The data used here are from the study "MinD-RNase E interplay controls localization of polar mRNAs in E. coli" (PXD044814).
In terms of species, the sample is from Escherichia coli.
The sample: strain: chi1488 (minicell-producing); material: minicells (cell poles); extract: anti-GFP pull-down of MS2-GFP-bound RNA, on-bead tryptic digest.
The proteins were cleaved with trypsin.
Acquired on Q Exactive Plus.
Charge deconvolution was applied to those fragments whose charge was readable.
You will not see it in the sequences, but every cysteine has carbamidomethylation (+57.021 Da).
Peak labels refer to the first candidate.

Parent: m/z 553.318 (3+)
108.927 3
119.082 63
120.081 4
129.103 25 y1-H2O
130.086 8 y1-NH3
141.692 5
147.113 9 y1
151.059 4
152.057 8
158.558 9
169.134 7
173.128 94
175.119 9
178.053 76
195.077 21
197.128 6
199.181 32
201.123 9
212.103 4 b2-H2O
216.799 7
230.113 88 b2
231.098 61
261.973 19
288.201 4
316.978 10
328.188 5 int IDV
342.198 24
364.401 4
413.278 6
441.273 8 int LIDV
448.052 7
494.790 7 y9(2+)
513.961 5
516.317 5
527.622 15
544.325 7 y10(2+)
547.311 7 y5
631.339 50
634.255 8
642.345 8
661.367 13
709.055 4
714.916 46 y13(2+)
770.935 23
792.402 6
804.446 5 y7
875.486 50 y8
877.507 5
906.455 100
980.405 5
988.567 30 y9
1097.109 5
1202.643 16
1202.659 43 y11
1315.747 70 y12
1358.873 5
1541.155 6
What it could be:
1) TQLIDVIAEKAELSK - 99%
Mods: none
Elemental formula: C73H128N18O25
Explained intensity: 35%
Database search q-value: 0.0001
Neutral mass: 1656.932 Da
Residues whose order the peaks leave open: T1-Q2, E9-K10, A11-S14